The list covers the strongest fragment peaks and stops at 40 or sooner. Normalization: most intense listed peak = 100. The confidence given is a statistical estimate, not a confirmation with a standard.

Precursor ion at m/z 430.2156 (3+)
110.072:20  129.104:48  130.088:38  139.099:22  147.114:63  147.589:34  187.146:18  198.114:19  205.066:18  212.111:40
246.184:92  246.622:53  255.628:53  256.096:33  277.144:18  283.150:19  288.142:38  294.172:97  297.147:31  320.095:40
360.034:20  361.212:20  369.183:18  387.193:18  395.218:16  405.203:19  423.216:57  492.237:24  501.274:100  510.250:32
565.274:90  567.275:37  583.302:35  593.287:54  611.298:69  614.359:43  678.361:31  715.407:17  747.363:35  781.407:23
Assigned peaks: 110.072: immonium H, 129.104: y1-H2O+, 130.088: y1-NH3+, 147.114: y1+, 147.589: b2++, 205.066: internal-GM[+15.9949], 212.111: b3++, 246.184: y2+, 246.622: b4-H2O++, 255.628: b4++, 277.144: b2-NH3+, 294.172: b2+, 297.147: b5-H2O++, 320.095: internal-GM[+15.9949]D, 361.212: y3+, 395.218: a3+, 405.203: b3-H2O+, 423.216: b3+, 492.237: b4-H2O+, 501.274: y5-CH4SO+, 510.250: b4+, 565.274: y5+, 583.302: a5+, 593.287: b5-H2O+, 611.298: b5+, 614.359: y6-CH4SO+, 678.361: y6+, 715.407: y7-CH4SO+, 781.407: b7+
Assignment: RHESTLGM[+15.9949]DVK (confident)
PTMs: oxidation on M8
Intensity explained: 82%
Bonds covered: 9 of 10
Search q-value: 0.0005
Measured neutral mass: 1287.625 Da
Residues whose order the peaks leave open: R1-H2

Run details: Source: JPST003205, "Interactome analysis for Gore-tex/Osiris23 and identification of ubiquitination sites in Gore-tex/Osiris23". The sample was sourced from Drosophila melanogaster. Sample conditions: strain: Schneider 2 (S2) cells; material: cultured cells; medium: Sf-900II serum-free medium. Protein digestion was performed with trypsin.